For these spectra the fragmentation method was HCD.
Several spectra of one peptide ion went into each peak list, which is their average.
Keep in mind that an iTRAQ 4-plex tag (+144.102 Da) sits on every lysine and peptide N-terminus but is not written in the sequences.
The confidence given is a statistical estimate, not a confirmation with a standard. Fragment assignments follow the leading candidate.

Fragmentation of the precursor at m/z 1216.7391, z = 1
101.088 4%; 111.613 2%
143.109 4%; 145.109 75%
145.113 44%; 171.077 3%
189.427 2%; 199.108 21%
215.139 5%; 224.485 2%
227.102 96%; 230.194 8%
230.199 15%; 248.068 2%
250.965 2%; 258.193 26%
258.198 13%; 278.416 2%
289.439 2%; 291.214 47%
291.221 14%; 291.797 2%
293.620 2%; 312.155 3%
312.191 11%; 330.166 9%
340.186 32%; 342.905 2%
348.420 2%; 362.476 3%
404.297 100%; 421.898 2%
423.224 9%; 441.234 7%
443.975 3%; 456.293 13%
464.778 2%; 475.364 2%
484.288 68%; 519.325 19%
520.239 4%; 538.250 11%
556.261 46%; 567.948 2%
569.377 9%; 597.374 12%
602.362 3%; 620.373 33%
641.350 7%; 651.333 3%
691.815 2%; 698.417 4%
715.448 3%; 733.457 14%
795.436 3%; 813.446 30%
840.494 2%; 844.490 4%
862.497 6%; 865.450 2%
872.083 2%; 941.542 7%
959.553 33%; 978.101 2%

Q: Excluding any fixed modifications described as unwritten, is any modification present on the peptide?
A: Modifications to report: none.

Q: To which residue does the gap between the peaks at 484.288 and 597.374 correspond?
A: The residue mass of leucine or isoleucine (L/I) is 113.084, which matches the gap of 113.086.

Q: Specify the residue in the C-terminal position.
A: K (lysine).

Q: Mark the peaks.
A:
145.109 → whole tag
199.108 → PE-CO internal
215.139 → IT internal
227.102 → PE internal
230.199 → a1
258.193 → b1
291.214 → y1
312.155 → ITD-H2O internal
330.166 → ITD internal
340.186 → PEI internal
404.297 → y2
441.234 → PEIT internal
456.293 → a3
484.288 → b3
519.325 → y3
556.261 → PEITD internal
569.377 → a4
597.374 → b4
602.362 → y4-H2O
620.373 → y4
698.417 → b5
715.448 → y5-H2O
733.457 → y5
795.436 → b6-H2O
813.446 → b6
844.490 → y6-H2O
862.497 → y6
941.542 → y7-H2O
959.553 → y7

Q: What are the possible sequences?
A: LPEITDLK - almost certain, 99%

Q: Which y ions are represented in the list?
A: y1, y2, y3, y4, y5, y6 and y7.

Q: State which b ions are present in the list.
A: b1, b3, b4, b5 and b6.

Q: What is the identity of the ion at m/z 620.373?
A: That peak, m/z 620.373, is y4: the last 4 residues (TDLK), charge 1+.